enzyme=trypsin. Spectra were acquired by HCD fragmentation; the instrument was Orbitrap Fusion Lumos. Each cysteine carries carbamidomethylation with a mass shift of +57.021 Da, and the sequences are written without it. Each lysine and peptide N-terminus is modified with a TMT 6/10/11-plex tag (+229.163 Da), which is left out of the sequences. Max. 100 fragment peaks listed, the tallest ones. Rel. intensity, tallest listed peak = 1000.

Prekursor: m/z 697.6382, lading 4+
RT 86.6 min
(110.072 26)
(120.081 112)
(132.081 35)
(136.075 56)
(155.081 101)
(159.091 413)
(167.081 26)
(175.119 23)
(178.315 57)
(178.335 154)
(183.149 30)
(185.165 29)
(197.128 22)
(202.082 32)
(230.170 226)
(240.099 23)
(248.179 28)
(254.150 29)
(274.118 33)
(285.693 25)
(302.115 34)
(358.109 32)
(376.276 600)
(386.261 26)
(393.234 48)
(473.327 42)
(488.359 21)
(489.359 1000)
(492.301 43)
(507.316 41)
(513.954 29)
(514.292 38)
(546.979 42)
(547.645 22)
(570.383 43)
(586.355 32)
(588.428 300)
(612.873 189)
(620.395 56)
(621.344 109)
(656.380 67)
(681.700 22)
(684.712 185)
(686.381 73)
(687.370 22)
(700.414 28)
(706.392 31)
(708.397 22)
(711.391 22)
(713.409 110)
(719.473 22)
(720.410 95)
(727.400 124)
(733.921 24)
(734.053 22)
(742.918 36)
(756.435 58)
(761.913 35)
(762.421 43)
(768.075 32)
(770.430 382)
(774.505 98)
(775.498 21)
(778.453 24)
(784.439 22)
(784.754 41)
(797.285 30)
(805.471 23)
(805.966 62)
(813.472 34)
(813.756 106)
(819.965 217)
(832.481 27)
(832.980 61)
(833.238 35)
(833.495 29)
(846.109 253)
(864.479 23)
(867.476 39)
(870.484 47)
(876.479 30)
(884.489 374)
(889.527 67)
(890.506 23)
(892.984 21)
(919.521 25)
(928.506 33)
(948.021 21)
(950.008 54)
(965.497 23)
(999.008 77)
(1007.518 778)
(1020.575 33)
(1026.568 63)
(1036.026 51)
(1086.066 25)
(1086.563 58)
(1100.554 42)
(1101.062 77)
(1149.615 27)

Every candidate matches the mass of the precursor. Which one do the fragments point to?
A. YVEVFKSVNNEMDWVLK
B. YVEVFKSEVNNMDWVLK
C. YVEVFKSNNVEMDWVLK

Candidate C. For the b and y ions, the match counts are 19 for A, 18 for B and 21 for C.

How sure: very strong
Identified fragments: 489.359 is y2, 1007.518 is b13^2, 376.276 is y1, 159.091 is W immonium, 770.430 is b9^2, 884.489 is b11^2, 588.428 is y3, 230.170 is cleaved tag, 819.965 is b10^2, 612.873 is b6^2, 120.081 is F immonium, 713.409 is b8^2, 621.344 is b3, 774.505 is y4, 720.410 is b4, 1101.062 is b14^2 iso1, 999.008 is b13-NH3^2, 656.380 is b7^2, 889.527 is y5, 136.075 is Y immonium, 950.008 is b12^2, 393.234 is b1, 762.421 is b9-NH3^2 iso1, 492.301 is b2, 1100.554 is b14^2, 867.476 is b5, 761.913 is b9-NH3^2, 302.115 is internal-DW, 1020.575 is y6, 274.118 is internal-DW-CO, 202.082 is internal-SN, 1149.615 is y7